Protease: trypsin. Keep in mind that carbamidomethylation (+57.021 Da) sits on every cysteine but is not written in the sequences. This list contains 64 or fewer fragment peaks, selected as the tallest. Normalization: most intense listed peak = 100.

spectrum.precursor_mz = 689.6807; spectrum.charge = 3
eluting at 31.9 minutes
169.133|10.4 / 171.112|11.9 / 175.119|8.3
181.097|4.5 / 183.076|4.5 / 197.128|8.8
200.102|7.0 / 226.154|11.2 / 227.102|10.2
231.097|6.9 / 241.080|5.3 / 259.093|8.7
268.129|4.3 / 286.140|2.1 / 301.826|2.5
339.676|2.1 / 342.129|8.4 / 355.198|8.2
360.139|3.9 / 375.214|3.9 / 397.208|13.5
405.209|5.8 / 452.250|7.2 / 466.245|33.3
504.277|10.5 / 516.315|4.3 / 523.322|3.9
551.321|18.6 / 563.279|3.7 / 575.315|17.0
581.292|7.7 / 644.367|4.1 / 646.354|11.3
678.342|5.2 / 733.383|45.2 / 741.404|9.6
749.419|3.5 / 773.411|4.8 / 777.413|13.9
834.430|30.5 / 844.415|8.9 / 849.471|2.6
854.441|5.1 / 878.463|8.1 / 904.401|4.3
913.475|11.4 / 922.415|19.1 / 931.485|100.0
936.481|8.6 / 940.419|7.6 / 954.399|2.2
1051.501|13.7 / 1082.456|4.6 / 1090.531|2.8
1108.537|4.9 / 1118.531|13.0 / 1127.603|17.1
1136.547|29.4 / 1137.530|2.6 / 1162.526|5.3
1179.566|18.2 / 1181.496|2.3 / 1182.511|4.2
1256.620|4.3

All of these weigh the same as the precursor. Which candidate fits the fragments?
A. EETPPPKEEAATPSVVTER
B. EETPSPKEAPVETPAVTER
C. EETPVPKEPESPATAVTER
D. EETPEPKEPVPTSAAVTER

Answer D: EETPEPKEPVPTSAAVTER. A count of matched b and y ions gives 8 for A, 8 for B, 10 for C and 16 for D.

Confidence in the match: almost certain
Fragment annotation: [(931.49, "y9"), (733.38, "y7"), (466.25, "y9(2+)"), (834.43, "y8"), (1136.55, "b10"), (922.42, "b8-H2O"), (551.32, "int. PKEPV"), (1127.60, "y11"), (575.32, "y5"), (1118.53, "b10-H2O"), (171.11, "int. AV"), (913.48, "y9-H2O"), (646.35, "y6"), (226.15, "int. PK"), (504.28, "y4"), (169.13, "int. PV-CO"), (227.10, "int. PE"), (741.40, "y14(2+)"), (197.13, "int. PV"), (259.09, "b2"), (342.13, "b3-H2O"), (175.12, "y1"), (355.20, "int. EPK"), (581.29, "int. PEPKE"), (940.42, "b8"), (452.25, "int. PEPK"), (231.10, "a2"), (405.21, "y3"), (241.08, "b2-H2O"), (678.34, "int. PEPKEP"), (854.44, "y16(2+)"), (268.13, "int. PTS-H2O"), (360.14, "b3"), (286.14, "int. PTS")]
Probably co-isolated: AQQDYEQELVR, charge 2, m/z 689.83; its peaks: b2 200.10, y4 516.32, y6 773.41, y7 936.48, y8 1051.50, y9 1179.57